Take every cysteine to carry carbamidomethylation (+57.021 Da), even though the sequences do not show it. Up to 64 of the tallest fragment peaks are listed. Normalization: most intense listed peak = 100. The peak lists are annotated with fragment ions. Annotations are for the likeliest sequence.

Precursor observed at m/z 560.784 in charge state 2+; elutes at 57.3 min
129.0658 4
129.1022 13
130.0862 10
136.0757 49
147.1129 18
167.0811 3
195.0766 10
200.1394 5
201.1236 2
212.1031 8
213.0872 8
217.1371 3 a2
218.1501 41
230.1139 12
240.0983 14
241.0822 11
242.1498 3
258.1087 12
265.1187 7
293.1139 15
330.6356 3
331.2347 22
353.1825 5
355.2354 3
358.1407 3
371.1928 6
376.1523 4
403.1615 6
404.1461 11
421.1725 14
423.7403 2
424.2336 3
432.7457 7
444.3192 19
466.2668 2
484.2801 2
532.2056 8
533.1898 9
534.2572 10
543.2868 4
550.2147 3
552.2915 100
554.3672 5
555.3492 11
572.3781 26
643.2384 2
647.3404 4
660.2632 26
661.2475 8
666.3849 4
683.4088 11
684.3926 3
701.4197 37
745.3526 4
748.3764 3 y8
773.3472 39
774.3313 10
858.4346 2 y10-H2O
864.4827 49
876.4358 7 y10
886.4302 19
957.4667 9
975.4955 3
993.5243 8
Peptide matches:
* IMGAASAVGMGR (tentative)
Precursor neutral mass: 1119.553 Da
Likely interfering peptide: QEYEQLIAK (2+), giving y1 147.1129 | y2 218.1501 | b2 258.1087 | y3 331.2347 | b3 421.1725 | y4 444.3192 | b4 550.2147 | y5 572.3781 | y6 701.4197 | y7 864.4827 | y8 993.5243

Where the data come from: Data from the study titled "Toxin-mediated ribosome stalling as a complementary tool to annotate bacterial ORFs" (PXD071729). In terms of species, the sample is from Mycobacterium tuberculosis H37Rv. Digest: trypsin. Data acquired on Orbitrap Eclipse.